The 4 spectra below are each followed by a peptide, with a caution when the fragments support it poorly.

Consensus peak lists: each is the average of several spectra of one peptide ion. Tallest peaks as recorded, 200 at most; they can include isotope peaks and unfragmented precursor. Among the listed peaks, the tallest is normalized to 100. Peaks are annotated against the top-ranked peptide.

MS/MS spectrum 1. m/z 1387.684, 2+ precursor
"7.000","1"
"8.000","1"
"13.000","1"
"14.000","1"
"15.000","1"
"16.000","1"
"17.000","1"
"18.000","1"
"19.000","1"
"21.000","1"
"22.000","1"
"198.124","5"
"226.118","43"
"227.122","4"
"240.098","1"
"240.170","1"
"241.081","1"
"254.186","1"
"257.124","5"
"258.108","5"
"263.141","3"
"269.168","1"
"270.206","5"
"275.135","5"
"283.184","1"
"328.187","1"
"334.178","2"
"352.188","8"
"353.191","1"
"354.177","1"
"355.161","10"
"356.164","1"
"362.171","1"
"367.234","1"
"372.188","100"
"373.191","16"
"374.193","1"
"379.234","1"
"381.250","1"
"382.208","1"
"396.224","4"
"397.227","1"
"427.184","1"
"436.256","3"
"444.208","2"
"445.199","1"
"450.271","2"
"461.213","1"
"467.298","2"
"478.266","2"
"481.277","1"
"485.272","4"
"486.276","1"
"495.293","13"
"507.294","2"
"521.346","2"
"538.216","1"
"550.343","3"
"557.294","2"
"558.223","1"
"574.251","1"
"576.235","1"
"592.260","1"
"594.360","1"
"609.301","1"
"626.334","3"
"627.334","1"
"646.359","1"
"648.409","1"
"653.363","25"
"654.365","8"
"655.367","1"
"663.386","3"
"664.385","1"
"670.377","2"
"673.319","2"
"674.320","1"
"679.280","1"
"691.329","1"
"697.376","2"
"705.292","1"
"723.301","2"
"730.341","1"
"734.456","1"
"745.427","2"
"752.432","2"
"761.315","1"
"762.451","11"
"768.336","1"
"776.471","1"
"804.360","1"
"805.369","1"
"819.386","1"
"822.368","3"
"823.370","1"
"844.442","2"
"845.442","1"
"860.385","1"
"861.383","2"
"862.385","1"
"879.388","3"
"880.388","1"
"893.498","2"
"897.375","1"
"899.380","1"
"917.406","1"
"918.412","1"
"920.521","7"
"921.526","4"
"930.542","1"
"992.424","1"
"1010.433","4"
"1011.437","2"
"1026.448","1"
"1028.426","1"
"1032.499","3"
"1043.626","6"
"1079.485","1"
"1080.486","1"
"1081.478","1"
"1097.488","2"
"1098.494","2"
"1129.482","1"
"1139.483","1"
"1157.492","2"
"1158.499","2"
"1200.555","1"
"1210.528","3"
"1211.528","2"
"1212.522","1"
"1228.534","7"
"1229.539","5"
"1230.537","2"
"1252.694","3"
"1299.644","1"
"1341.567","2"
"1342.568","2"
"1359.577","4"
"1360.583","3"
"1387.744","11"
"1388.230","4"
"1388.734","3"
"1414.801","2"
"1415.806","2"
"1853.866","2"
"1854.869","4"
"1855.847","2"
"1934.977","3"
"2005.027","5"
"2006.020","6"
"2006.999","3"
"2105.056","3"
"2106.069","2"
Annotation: y2 +QQ 275.135 | y3 +P 372.188 | y4 +I 485.272 | y6 +PA 653.363 | y7 +V 752.432 | y9 +PA 920.521 | b5 576.235 | b6 +F 723.301 | b7 +V 822.368 | b8 +G 879.388 | b9 +M 1010.433 | b10 +F 1157.492 | b11 +A 1228.534 | b12 +M 1359.577 | y2-H2O 257.124 | y2-NH3 258.108 | y3-H2O 354.177 | y3-NH3 355.161 | b5-H2O 558.223 | b6-H2O 705.292 | b7-H2O 804.360 | b8-H2O 861.383 | b9-H2O 992.424 | b10-H2O 1139.483 | b11-H2O 1210.528 | b12-H2O 1341.567 | a11 1200.555 | int. PQ-CO 198.124 | int. PQ 226.118 | int. LN[Deamidated]V 328.187 | int. DFV 362.171 | int. VPAV 367.234 | int. PAIP 379.234 | int. VPAI 381.250 | int. PAVPA 436.256 | int. SLED 445.199 | int. PAIPQ 507.294 | int. PQ+i 227.122 | y3-NH3+i 356.164 | y3+i 373.191 | y3+2i 374.193 | y4+i 486.276 | y6+i 654.365 | y6+2i 655.367 | b7-H2O+i 805.369 | b7+i 823.370 | b8-H2O+i 862.385 | b8+i 880.388 | y9+i 921.526 | b9+i 1011.437 | b10+i 1158.499 | b11-H2O+i 1211.528 | b11-H2O+2i 1212.522 | b11+i 1229.539 | b11+2i 1230.537 | b12-H2O+i 1342.568 | b12+i 1360.583
Rank 1: MSLEDFVGMFAMPALN[Deamidated]VPAVPAIPQQ
Chance of being right: 99%

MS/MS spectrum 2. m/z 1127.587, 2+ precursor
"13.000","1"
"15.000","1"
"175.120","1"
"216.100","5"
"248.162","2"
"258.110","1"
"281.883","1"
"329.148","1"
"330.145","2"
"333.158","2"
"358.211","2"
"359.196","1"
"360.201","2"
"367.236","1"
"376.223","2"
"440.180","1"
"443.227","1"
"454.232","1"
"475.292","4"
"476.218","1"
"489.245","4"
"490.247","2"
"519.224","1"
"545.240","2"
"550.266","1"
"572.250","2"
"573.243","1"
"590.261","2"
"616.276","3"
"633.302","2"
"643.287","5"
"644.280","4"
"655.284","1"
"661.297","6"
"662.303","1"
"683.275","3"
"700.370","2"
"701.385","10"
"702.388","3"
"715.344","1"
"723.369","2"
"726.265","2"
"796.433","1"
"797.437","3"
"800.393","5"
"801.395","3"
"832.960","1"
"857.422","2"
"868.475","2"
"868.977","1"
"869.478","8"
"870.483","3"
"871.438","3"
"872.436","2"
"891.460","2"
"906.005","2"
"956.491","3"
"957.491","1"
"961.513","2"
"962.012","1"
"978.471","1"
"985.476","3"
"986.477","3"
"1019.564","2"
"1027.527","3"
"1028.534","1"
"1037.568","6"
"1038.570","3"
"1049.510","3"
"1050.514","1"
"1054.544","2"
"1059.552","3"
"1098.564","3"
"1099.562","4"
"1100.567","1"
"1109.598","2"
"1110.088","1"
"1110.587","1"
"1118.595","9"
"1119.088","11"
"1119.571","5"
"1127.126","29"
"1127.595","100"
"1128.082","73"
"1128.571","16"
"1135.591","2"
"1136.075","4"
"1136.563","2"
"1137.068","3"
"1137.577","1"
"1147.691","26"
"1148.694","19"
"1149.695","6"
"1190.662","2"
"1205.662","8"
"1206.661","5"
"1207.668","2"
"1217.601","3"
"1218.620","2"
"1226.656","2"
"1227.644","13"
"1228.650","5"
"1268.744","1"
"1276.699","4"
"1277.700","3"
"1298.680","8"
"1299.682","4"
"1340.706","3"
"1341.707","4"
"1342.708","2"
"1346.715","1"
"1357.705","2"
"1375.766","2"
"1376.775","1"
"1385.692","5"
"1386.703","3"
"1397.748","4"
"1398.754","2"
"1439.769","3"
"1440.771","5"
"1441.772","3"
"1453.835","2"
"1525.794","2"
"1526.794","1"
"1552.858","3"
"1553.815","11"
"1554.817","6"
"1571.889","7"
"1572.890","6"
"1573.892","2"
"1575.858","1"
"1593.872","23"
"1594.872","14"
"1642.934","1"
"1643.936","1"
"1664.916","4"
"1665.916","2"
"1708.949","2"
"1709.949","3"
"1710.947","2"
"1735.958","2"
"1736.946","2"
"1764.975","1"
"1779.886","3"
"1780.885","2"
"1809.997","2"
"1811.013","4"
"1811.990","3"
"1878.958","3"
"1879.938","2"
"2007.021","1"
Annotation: y1 +R 175.120 | y3 +QG 360.201 | y4 +E 489.245 | y7 +PVD 800.393 | y8 +A 871.438 | y9 +N[Deamidated] 986.477 | y10 +L 1099.562 | y10^2 550.266 | y11 +K 1227.644 | y12 +N 1341.707 | y13 +V 1440.771 | y14 +I 1553.815 | y16 +GV 1709.949 | y17 +T 1811.013 | y17^2 906.005 | b2 +NT 216.100 | b5 +N[Deamidated]IT 545.240 | b10 1027.527 | b12 +KL 1268.744 | b8-H2O 796.433 | b8-NH3 797.437 | prec-H2O^2 1118.595 | prec^2 1127.595 | y4+i 490.247 | y7+i 801.395 | y8+i 872.436 | b10+i 1028.534 | y10+i 1100.567 | prec-H2O^2+i 1119.088 | prec-H2O^2+2i 1119.571 | prec^2+i 1128.082 | prec^2+2i 1128.571 | y11+i 1228.650 | y12+i 1342.708 | y13+i 1441.772 | y14+i 1554.817 | y16+i 1710.947 | y17+i 1811.990
Rank 1: NTN[Deamidated]ITGVIVNKLN[Deamidated]APVDEQGR
Chance of being right: 45%
Other candidates: N[Deamidated]TNITGVIVNKLN[Deamidated]APVDEQGR, probability 20%; NTN[Deamidated]ITGVIVN[Deamidated]KLNAPVDEQGR, probability 20%; N[Deamidated]TNITGVIVN[Deamidated]KLNAPVDEQGR, probability 5%
These differ only in where the modification sits.

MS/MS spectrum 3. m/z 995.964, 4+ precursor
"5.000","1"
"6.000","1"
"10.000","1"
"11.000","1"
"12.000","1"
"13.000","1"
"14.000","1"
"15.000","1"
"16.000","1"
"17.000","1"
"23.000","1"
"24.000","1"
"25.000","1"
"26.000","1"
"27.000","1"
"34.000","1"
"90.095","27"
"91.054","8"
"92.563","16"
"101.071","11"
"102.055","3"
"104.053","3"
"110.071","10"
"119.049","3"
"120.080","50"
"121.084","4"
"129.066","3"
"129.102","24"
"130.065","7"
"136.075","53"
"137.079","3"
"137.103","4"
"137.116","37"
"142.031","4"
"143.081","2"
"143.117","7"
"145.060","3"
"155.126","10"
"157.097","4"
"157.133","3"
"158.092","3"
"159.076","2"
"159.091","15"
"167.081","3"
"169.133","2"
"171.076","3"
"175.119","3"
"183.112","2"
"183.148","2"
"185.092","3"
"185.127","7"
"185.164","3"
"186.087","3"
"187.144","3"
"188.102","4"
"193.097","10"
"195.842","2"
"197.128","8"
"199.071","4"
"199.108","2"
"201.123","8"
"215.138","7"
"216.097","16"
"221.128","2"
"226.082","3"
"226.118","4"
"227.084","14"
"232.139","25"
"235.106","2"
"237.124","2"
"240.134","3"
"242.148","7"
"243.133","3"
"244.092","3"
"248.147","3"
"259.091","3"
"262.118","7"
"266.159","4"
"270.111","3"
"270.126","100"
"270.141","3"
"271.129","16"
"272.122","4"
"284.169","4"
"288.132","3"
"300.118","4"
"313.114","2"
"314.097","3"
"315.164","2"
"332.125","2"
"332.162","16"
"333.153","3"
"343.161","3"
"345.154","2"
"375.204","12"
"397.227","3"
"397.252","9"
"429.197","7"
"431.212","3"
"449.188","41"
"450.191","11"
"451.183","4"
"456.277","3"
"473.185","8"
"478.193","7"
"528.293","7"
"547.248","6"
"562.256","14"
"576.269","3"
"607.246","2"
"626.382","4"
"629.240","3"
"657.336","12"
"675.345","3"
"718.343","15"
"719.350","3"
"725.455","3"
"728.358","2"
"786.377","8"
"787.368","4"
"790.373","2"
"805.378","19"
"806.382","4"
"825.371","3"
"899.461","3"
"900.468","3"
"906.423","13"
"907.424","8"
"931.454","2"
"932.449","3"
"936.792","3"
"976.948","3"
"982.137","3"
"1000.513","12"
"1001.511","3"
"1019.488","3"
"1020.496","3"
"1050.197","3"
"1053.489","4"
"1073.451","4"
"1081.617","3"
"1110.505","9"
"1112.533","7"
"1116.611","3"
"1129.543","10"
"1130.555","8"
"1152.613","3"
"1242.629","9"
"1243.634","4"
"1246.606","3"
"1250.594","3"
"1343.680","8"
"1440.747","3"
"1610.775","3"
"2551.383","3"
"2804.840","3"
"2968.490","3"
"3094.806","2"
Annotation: y1 +R 175.119 | y2 +G 232.139 | y5 +TNN[Deamidated] 562.256 | y7 +GV 718.343 | y8 +S 805.378 | y9 +T 906.423 | y10 +F 1053.489 | y11 +G 1110.505 | b2 +NT 216.097 | b4 +DF 478.193 | b15 1610.775 | y1-NH3 158.092 | y8-H2O 787.368 | y11-NH3^2 547.248 | b2-NH3 199.071 | b3-H2O 313.114 | b3-NH3 314.097 | b5-H2O 607.246 | a2 188.102 | a4 450.191 | int. GEG-H2O 226.082 | int. GEG 244.092 | int. VDG 272.122 | int. VTN 315.164 | int. NFA 333.153 | int. LNF 375.204 | immonium Q 101.071 | immonium E 102.055 | immonium F 120.080 | immonium Y 136.075 | immonium F+i 121.084 | immonium Y+i 137.079 | y7+i 719.350 | y8+i 806.382 | y9+i 907.424
Rank 1: NTDFFGLVDGLNFAVQYQGKN[Deamidated]GNPSGEGFTSGVTNN[Deamidated]GR
Chance of being right: 60%
Other candidates: NTDFFGLVDGLN[Deamidated]FAVQYQGKNGNPSGEGFTSGVTNN[Deamidated]GR, probability 15%; NTDFFGLVDGLNFAVQYQGKNGN[Deamidated]PSGEGFTSGVTNN[Deamidated]GR, probability 10%
These differ only in where the modification sits.

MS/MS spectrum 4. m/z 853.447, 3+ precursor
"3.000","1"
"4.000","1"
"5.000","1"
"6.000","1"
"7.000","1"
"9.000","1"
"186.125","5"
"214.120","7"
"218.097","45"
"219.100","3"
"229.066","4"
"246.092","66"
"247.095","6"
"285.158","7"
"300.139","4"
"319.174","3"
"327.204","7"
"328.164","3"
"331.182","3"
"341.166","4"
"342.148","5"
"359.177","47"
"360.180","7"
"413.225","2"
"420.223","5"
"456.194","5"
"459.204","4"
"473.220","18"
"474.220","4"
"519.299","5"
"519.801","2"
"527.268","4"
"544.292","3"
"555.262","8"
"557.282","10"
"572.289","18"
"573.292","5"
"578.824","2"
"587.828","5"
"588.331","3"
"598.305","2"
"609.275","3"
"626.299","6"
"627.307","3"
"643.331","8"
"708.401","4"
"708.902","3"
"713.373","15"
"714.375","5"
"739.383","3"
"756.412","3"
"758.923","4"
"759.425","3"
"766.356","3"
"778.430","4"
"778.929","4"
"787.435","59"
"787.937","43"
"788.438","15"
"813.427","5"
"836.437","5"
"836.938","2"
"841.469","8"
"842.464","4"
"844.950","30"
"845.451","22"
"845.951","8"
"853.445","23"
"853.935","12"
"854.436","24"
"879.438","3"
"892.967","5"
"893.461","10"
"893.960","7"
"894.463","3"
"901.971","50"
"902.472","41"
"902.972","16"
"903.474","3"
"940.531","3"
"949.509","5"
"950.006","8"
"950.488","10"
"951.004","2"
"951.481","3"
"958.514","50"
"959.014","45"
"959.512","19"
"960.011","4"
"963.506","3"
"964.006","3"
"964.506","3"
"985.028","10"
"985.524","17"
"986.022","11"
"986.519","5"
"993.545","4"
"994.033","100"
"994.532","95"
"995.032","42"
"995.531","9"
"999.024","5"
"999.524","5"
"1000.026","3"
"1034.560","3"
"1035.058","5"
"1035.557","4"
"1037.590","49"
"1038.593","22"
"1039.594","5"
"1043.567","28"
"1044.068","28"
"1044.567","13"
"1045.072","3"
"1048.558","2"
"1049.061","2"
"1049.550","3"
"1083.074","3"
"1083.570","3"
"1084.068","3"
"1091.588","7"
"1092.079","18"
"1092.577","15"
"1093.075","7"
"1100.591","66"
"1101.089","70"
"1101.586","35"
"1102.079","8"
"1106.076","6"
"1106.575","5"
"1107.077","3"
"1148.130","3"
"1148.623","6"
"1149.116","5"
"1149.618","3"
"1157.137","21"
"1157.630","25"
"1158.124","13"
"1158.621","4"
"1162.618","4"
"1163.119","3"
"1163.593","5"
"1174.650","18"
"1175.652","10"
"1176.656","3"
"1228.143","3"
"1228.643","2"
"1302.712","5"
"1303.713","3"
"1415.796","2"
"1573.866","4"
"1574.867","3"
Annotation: y3 +GSR 319.174 | y4 +T 420.223 | y5 +H 557.282 | y7 +GV 713.373 | y8 +K 841.469 | y9 +V 940.531 | y10 +P 1037.590 | y10^2 519.299 | y11 +H 1174.650 | y11^2 587.828 | y12 +Q 1302.712 | y13 +L 1415.796 | y13^2 708.401 | y14^2 +T 758.923 | y15 +G 1573.866 | y15^2 787.435 | y16^2 +N[Deamidated] 844.950 | y17^2 +N 901.971 | y18^2 +L 958.514 | y19^2 +A 994.033 | y20^2 +V 1043.567 | y21^2 +N 1100.591 | y22^2 +I 1157.137 | b2 +NM 246.092 | b3 +I 359.177 | b4 +N 473.220 | b5 +V 572.289 | b6 +A 643.331 | b7 +L 756.412 | y11-H2O^2 578.824 | y15-H2O^2 778.430 | y16-NH3^2 836.437 | y17-H2O^2 892.967 | y17-NH3^2 893.461 | y18-H2O^2 949.509 | y18-NH3^2 950.006 | y19-H2O^2 985.028 | y19-NH3^2 985.524 | y20-H2O^2 1034.560 | y20-NH3^2 1035.058 | y21-H2O^2 1091.588 | y21-NH3^2 1092.079 | y22-H2O^2 1148.130 | y22-NH3^2 1148.623 | b2-NH3 229.066 | b3-H2O 341.166 | b3-NH3 342.148 | b4-NH3 456.194 | b5-NH3 555.262 | b6-NH3 626.299 | b7-NH3 739.383 | a2 218.097 | a3 331.182 | a5 544.292 | prec^3 853.445 | int. KG 186.125 | int. NV 214.120 | int. NVA 285.158 | int. INV 327.204 | a2+i 219.100 | b2+i 247.095 | b3+i 360.180 | b4+i 474.220 | y10^2+i 519.801 | b5+i 573.292 | y11^2+i 588.331 | b6-NH3+i 627.307 | y13^2+i 708.902 | y7+i 714.375 | y14^2+i 759.425 | y15-H2O^2+i 778.929 | y15^2+i 787.937 | y15^2+2i 788.438 | y16-NH3^2+i 836.938 | y8+i 842.464 | y16^2+i 845.451 | y16^2+2i 845.951 | y17-NH3^2+i 893.960 | y17-NH3^2+2i 894.463 | y17^2+i 902.472 | y17^2+2i 902.972 | y17^2+3i 903.474 | y18^2+i 959.014 | y18^2+2i 959.512 | y18^2+3i 960.011 | y19-NH3^2+i 986.022 | y19-NH3^2+2i 986.519 | y19^2+i 994.532 | y19^2+2i 995.032 | y19^2+3i 995.531 | y20-NH3^2+i 1035.557 | y10+i 1038.593 | y10+2i 1039.594 | y20^2+i 1044.068 | y20^2+2i 1044.567 | y20^2+3i 1045.072 | y21-NH3^2+i 1092.577 | y21-NH3^2+2i 1093.075 | y21^2+i 1101.089 | y21^2+2i 1101.586 | y21^2+3i 1102.079 | y22-NH3^2+i 1149.116 | y22-NH3^2+2i 1149.618 | y22^2+i 1157.630 | y22^2+2i 1158.124 | y22^2+3i 1158.621 | y11+i 1175.652 | y11+2i 1176.656 | y12+i 1303.713 | y15+i 1574.867
Rank 1: NMINVALNN[Deamidated]GTLQHPVKGVHTGSR
Chance of being right: 99%

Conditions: The sample derives from Escherichia coli. MS2 fragmentation method: HCD.